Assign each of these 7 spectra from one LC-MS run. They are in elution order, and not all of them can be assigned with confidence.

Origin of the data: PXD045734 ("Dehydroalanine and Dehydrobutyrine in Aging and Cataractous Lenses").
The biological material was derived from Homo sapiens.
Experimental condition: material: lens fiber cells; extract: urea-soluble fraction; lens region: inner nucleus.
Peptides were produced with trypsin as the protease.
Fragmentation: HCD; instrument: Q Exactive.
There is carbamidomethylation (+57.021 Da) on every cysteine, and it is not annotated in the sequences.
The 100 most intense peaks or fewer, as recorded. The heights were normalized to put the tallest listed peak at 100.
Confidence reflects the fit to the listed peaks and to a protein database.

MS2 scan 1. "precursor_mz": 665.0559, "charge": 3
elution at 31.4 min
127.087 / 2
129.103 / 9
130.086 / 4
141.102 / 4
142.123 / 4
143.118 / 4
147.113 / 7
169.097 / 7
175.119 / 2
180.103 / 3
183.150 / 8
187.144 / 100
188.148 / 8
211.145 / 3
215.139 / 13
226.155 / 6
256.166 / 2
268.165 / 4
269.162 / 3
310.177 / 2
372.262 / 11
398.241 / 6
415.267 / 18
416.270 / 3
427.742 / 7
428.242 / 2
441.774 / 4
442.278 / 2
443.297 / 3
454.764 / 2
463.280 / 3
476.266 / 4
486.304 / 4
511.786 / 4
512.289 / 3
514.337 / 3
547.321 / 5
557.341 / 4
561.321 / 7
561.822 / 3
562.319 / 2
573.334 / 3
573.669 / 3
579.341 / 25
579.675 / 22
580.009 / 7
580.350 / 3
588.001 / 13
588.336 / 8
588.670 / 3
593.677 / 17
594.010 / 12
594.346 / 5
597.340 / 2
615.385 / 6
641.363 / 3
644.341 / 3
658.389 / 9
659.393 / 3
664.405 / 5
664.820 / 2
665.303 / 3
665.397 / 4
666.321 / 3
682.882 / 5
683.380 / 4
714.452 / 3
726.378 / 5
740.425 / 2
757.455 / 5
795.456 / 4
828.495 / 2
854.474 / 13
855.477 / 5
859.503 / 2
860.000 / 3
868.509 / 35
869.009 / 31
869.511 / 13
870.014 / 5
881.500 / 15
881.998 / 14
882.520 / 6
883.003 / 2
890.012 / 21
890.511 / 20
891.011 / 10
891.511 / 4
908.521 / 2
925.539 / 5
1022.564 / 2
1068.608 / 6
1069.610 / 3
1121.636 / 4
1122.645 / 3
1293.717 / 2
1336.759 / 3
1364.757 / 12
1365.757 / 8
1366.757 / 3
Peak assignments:
129.103,y1-H2O
130.086,y1-NH3
141.102,internal PA-CO
147.113,y1
169.097,internal PA
183.150,internal IP-CO
187.144,a2
188.148,a2 isotope
211.145,internal IP
215.139,b2
226.155,internal KP
268.165,internal PAV
269.162,internal PK(carb)
398.241,y3-NH3
415.267,y3
416.270,y3 isotope
454.764,y9-NH3^2
463.280,y9^2
486.304,y4
557.341,y5
593.677,y16^3
594.010,y16^3 isotope
594.346,y16^3 2nd isotope
597.340,internal PITRE
641.363,y6-NH3
658.389,y6
659.393,y6 isotope
726.378,internal PITREE
740.425,y7-NH3
757.455,y7
828.495,y8
881.500,y16-NH3^2
881.998,y16-NH3^2 isotope
890.012,y16^2
890.511,y16^2 isotope
891.011,y16^2 2nd isotope
891.511,y16^2 3rd isotope
908.521,y9-NH3
925.539,y9
1068.608,b9
1069.610,b9 isotope
1293.717,y12-H2O
Best match: TIPITREEKPAVTAAPK(carb)K
Match probability: 90%
Close rivals: none found

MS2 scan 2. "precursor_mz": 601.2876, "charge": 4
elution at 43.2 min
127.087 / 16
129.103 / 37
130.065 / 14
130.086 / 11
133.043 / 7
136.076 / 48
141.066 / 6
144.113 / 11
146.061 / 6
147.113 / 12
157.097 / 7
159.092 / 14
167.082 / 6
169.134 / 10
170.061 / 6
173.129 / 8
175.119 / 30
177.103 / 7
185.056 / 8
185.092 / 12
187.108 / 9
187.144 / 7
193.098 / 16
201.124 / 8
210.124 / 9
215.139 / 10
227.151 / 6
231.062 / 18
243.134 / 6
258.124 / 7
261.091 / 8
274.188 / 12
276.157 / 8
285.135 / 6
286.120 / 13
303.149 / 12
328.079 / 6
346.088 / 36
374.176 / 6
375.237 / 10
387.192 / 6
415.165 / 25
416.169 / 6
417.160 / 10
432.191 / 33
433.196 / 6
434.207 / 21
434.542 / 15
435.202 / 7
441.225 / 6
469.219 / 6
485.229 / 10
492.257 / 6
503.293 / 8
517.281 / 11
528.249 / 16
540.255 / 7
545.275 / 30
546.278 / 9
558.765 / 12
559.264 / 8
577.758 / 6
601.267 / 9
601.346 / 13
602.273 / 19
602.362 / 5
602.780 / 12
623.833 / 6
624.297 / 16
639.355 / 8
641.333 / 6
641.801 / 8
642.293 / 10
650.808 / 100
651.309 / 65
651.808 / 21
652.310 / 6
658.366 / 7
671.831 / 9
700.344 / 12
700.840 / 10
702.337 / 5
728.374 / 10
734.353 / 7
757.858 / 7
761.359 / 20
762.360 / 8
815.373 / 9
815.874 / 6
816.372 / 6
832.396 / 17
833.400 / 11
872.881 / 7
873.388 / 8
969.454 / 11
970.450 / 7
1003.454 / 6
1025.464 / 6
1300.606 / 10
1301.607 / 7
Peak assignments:
129.103,y1-H2O
130.065,y2-NH3^2
130.086,y1-NH3
136.076,Imm-Y
144.113,a1
147.113,y1
157.097,internal PS-CO
167.082,internal PS-H2O
185.092,internal PS
215.139,internal EI-CO
231.062,internal DD
243.134,internal EI
261.091,internal ME
276.157,y2
285.135,b2-H2O
286.120,b2-NH3
303.149,b2
346.088,internal DDD
374.176,internal MEI
387.192,b6^2
415.165,b3-NH3
416.169,b3-NH3 isotope
432.191,b3
433.196,b3 isotope
434.207,y11^3
434.542,y11^3 isotope
469.219,internal PSFH
485.229,y8^2
517.281,a4
528.249,b4-NH3
540.255,internal PSFHA
545.275,b4
546.278,b4 isotope
558.765,y9^2
559.264,y9^2 isotope
624.297,y5
641.333,b5-NH3
641.801,y11-H2O^2
642.293,y11-NH3^2
650.808,y11^2
651.309,y11^2 isotope
651.808,y11^2 2nd isotope
652.310,y11^2 3rd isotope
658.366,b5
700.344,y12^2
700.840,y12^2 isotope
757.858,y13^2
761.359,y6
762.360,y6 isotope
815.373,y14^2
815.874,y14^2 isotope
816.372,y14^2 2nd isotope
832.396,y7
833.400,y7 isotope
872.881,y15^2
873.388,y15^2 isotope
969.454,y8
970.450,y8 isotope
1300.606,y11
1301.607,y11 isotope
Best match: K(carb)MEIIDDDVPSFHAHGYQEK
Match probability: 45%
Close rivals: (carb)-KMEIIDDDVPSFHAHGYQEK (confidence 40%)

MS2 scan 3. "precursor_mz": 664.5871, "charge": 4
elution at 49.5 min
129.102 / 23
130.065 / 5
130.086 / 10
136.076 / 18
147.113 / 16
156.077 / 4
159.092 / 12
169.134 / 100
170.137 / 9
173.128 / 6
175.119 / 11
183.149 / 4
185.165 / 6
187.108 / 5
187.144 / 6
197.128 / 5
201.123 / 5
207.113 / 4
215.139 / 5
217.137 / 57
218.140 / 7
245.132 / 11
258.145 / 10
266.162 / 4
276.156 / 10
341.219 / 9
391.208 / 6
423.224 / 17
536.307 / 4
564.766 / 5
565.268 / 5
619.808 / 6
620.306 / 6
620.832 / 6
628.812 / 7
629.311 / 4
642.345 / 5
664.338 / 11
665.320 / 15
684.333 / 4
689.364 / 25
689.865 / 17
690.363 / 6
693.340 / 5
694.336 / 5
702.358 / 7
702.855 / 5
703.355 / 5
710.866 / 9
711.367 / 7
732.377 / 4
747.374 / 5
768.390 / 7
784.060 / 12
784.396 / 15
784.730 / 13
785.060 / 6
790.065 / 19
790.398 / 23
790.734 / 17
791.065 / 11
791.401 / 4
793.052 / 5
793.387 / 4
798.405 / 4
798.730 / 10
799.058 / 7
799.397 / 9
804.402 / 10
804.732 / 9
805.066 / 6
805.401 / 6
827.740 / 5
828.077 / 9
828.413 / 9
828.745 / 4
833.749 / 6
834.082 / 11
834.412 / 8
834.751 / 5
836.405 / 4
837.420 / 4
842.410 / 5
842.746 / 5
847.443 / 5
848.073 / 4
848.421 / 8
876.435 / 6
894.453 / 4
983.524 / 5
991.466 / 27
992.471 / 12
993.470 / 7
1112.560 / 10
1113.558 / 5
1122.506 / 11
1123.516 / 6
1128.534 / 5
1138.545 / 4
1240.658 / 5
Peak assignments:
129.102,y1-H2O
130.065,y2-NH3^2
130.086,y1-NH3
147.113,y1
217.137,a2
218.140,a2 isotope
245.132,b2
258.145,y2-H2O
276.156,y2
391.208,internal SFR
423.224,y3
536.307,y4
620.832,y10^2
664.338,p^4
689.364,y11^2
689.865,y11^2 isotope
690.363,y11^2 2nd isotope
732.377,b6
768.390,y6
836.405,b14^2
983.524,y8
1112.560,y9
1113.558,y9 isotope
1240.658,y10
Best match: LMSFRPICSANHKESKMTIFEK picked at isotope +1
Match probability: 85%
Close rivals: LMSFRPICSAN(deam)HKESKMTIFEK (confidence 15%)

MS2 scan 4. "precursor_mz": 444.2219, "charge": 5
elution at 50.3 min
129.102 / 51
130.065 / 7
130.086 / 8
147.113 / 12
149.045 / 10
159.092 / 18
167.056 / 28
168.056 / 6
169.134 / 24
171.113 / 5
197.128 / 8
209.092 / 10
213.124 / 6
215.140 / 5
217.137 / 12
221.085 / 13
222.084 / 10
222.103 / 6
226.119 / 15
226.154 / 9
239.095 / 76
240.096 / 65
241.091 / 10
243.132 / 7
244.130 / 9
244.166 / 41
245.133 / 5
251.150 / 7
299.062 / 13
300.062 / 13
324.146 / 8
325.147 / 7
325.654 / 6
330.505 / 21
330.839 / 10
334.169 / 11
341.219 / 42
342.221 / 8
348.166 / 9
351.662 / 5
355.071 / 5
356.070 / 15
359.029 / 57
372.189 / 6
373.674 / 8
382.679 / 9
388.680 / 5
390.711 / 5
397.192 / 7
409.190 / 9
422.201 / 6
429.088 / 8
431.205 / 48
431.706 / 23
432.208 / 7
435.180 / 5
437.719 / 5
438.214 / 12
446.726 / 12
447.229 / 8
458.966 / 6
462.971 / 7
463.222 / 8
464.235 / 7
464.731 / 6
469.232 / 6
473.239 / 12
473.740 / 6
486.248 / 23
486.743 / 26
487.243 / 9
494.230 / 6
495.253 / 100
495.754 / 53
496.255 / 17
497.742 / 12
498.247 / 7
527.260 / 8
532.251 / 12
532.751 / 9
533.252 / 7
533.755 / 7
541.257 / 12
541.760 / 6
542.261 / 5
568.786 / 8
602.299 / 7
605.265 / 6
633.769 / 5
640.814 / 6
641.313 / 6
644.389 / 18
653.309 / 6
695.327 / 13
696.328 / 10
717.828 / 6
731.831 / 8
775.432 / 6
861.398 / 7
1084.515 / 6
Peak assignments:
129.102,y1-H2O
130.086,y1-NH3
147.113,y1
159.092,Imm-W
171.113,y3^2
226.119,b2-H2O
226.154,y2-H2O
244.130,b2
244.166,y2
341.219,y3
342.221,y3 isotope
348.166,b5^2
372.189,b3
388.680,y7-NH3^2
397.192,y7^2
437.719,y8-H2O^2
438.214,y8-NH3^2
446.726,y8^2
447.229,y8^2 isotope
469.232,b7^2
486.248,y9-H2O^2
486.743,y9-NH3^2
487.243,y9-NH3^2 isotope
495.253,y9^2
495.754,y9^2 isotope
496.255,y9^2 2nd isotope
497.742,b8^2
498.247,b8^2 isotope
532.251,b9-H2O^2
532.751,b9-H2O^2 isotope
533.252,b9-H2O^2 2nd isotope
533.755,b9-H2O^2 3rd isotope
541.257,b9^2
541.760,b9^2 isotope
542.261,b9^2 2nd isotope
568.786,y10^2
640.814,y12^2
641.313,y12^2 isotope
695.327,b5
696.328,b5 isotope
Best match: DKQWHLEGSFPVLATEPPK plus a potassium ion in place of a proton (+37.956 Da), site not determined
Match probability: 90%
Close rivals: none found

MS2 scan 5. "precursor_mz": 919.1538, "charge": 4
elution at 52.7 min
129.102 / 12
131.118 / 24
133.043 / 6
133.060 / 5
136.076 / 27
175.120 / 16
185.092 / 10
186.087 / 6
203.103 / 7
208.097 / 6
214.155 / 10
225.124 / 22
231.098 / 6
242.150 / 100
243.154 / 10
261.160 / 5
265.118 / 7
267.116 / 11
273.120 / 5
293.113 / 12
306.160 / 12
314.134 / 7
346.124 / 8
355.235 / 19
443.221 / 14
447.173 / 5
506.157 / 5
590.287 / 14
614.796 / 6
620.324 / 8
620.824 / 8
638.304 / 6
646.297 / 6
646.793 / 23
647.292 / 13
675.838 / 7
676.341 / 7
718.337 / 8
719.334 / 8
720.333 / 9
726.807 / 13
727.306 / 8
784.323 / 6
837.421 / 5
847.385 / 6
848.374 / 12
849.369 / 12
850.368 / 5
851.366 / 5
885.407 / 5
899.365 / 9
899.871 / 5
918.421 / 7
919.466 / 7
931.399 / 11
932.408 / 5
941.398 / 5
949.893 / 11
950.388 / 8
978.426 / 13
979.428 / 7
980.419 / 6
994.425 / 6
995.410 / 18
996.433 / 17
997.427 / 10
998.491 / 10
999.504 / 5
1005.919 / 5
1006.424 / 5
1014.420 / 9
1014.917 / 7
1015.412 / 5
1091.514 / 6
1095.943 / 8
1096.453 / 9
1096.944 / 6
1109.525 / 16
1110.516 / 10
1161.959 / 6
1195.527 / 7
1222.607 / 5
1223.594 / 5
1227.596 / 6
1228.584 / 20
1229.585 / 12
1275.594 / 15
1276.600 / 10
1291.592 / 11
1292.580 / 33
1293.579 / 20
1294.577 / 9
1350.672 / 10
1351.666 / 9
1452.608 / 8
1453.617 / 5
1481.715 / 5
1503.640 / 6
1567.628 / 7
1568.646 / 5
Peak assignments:
133.043,Imm-C(cam)
136.076,Imm-Y
175.120,y1
214.155,a2
225.124,b2-NH3
242.150,b2
243.154,b2 isotope
273.120,internal SGQ
306.160,y2
346.124,internal TED
355.235,b3
443.221,y3
447.173,internal TTED
506.157,internal TEDC
590.287,y4
638.304,y10^2
675.838,b12^2
676.341,b12^2 isotope
718.337,y5
719.334,y5 isotope
720.333,y5 2nd isotope
847.385,y6
941.398,y15^2
978.426,y7
979.428,y7 isotope
1005.919,y16^2
1006.424,y16^2 isotope
1091.514,y8
1222.607,b11
1275.594,y10
1276.600,y10 isotope
1350.672,b12
1351.666,b12 isotope
Best match: IQIFEKGDFSGQM(ox)YETTEDCPSIMEQFHMR picked at isotope +3
Match probability: 95%
Close rivals: none found

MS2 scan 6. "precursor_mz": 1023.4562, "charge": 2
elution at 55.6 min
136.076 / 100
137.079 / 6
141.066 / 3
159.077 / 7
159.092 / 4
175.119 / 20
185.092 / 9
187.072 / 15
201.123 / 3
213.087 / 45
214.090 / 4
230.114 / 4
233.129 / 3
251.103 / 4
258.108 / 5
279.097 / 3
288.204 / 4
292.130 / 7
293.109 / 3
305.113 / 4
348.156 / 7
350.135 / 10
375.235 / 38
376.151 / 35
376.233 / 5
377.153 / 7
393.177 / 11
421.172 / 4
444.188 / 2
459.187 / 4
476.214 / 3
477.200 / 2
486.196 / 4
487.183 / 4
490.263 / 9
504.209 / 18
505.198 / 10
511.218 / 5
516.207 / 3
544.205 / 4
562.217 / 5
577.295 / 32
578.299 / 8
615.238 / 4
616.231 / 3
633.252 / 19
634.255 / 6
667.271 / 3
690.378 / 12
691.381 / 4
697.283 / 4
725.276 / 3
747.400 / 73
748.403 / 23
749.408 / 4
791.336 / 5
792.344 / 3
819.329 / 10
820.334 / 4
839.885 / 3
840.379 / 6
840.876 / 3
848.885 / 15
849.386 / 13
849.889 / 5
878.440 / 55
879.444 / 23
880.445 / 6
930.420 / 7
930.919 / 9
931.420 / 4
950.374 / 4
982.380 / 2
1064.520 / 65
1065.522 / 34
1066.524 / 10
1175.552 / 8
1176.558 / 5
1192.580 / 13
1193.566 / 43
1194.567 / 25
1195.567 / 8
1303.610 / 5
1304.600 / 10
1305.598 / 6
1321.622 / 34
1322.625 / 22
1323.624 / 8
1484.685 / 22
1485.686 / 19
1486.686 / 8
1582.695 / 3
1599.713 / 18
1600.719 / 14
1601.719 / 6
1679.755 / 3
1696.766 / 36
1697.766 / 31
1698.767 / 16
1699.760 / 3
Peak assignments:
136.076,Imm-Y
137.079,Imm-Y isotope
159.077,a2
159.092,Imm-W
175.119,y1
185.092,internal PD-CO
187.072,b2
201.123,internal LS
213.087,internal PD
214.090,internal PD isotope
230.114,internal QQ(deam)-CO
251.103,internal DY-CO
258.108,internal QQ(deam)
279.097,internal DY
288.204,y2
292.130,internal YQ
350.135,b3
375.235,y3
376.151,internal YPD
377.153,internal YPD isotope
421.172,internal YQQ(deam)
444.188,internal QQ(deam)W
490.263,y4
504.209,internal PDYQ
544.205,b5-H2O
562.217,b5
577.295,y5
578.299,y5 isotope
633.252,internal PDYQQ(deam)
634.255,internal PDYQQ(deam) isotope
690.378,y6
691.381,y6 isotope
697.283,a6
725.276,b6
747.400,y7
748.403,y7 isotope
749.408,y7 2nd isotope
819.329,internal PDYQQ(deam)W
820.334,internal PDYQQ(deam)W isotope
839.885,y14-H2O^2
840.379,y14-NH3^2
840.876,y14-NH3^2 isotope
848.885,y14^2
849.386,y14^2 isotope
849.889,y14^2 2nd isotope
878.440,y8
879.444,y8 isotope
880.445,y8 2nd isotope
930.420,y15^2
930.919,y15^2 isotope
931.420,y15^2 2nd isotope
982.380,b8
1064.520,y9
1065.522,y9 isotope
1066.524,y9 2nd isotope
1175.552,y10-H2O
1176.558,y10-H2O isotope
1193.566,y10
1194.567,y10 isotope
1195.567,y10 2nd isotope
1303.610,y11-H2O
1304.600,y11-NH3
1305.598,y11-NH3 isotope
1321.622,y11
1322.625,y11 isotope
1323.624,y11 2nd isotope
1484.685,y12
1485.686,y12 isotope
1486.686,y12 2nd isotope
1582.695,y13-NH3
1599.713,y13
1600.719,y13 isotope
1601.719,y13 2nd isotope
1696.766,y14
1697.766,y14 isotope
1698.767,y14 2nd isotope
1699.760,y14 3rd isotope
Best match: GEYPDYQQ(deam)WMGLSDSIR
Match probability: 85%
Close rivals: GEYPDYQ(deam)QWMGLSDSIR (confidence 15%)

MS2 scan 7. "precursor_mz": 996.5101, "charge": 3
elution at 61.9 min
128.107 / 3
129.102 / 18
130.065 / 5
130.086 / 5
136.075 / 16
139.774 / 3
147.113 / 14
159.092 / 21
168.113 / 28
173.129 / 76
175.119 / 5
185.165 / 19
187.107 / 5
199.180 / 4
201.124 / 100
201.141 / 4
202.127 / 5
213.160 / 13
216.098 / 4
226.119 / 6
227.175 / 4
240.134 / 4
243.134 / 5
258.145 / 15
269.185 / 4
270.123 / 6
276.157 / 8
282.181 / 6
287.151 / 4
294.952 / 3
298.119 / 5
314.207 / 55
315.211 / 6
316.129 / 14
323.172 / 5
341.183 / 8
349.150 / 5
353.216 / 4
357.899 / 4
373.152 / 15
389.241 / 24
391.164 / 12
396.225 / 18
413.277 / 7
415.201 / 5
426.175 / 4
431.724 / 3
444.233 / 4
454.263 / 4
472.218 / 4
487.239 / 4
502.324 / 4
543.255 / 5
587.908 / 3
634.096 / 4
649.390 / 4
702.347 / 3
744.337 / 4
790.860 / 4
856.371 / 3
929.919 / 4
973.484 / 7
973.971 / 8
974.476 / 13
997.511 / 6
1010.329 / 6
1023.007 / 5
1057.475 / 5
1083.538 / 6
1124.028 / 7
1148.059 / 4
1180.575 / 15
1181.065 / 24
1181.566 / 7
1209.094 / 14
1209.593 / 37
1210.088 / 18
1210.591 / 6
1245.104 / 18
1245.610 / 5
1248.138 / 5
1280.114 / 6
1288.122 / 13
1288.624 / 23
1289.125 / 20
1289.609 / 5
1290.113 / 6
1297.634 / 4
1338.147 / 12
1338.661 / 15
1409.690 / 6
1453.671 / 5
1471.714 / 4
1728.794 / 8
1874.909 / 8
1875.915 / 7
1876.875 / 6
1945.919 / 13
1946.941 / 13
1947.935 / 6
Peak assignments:
129.102,y1-H2O
130.086,y1-NH3
147.113,y1
159.092,Imm-W
173.129,a2
185.165,internal IV-CO
187.107,internal VS
199.180,internal II-CO
201.124,b2
202.127,b2 isotope
213.160,internal IV
216.098,internal QS
226.119,internal AGP
227.175,internal II
243.134,internal LE
258.145,y2-H2O
276.157,y2
314.207,b3
315.211,b3 isotope
316.129,internal PW(diox)
349.150,internal SNF
373.152,internal GPW(diox)
389.241,y3
413.277,b4
415.201,internal PW(diox)V
472.218,internal GPW(diox)V
502.324,y4
649.390,y5
973.484,y16^2
1023.007,y17^2
1180.575,y19^2
1209.094,y20^2
1209.593,y20^2 isotope
1210.088,y20^2 2nd isotope
1210.591,y20^2 3rd isotope
1288.122,y22^2
1288.624,y22^2 isotope
1289.125,y22^2 2nd isotope
1874.909,y15
1875.915,y15 isotope
1945.919,y16
Best match: SIIVSAGPW(diox)VAFEQSNFRGEMFILEK
Match probability: 85%
Close rivals: none found